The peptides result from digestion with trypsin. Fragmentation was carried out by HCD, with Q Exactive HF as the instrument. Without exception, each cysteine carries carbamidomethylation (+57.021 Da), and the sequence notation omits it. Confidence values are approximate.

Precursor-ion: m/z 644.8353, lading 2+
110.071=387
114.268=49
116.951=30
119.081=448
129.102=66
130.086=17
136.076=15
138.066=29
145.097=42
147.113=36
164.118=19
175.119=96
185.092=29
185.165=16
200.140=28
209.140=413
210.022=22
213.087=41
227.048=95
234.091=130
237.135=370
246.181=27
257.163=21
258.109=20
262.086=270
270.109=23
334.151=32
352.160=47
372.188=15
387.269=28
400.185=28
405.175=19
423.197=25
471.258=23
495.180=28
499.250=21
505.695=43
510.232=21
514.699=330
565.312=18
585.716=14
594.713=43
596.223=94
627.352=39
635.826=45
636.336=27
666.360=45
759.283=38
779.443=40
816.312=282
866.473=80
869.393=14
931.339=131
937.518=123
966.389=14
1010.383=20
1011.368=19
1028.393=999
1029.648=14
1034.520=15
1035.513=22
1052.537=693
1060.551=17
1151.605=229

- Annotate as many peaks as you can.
  175.119 (y1); 565.312 (y4); 666.360 (y5); 779.443 (y6); 866.473 (y7); 937.518 (y8); 1052.537 (y9); 1151.605 (y10); 237.135 (b2); 352.160 (b3); 423.197 (b4); 510.232 (b5); 1034.520 (y9-H2O); 1035.513 (y9-NH3); 334.151 (b3-H2O); 209.140 (a2); 635.826 (precursor-H2O²⁺); 110.071 (immonium H); 136.076 (immonium Y)

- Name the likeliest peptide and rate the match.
  HVDASLTYINR
Posterior probability: 0.99

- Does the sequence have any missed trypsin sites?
  Missed cleavages: none.

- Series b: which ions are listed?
  b2, b3, b4 and b5.

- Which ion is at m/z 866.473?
  At m/z 866.473: y7, corresponding to the last 7 residues (SLTYINR), charge 1+.

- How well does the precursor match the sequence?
  The theoretical value, m/z 644.8359, yields a relative error of -0.9 ppm.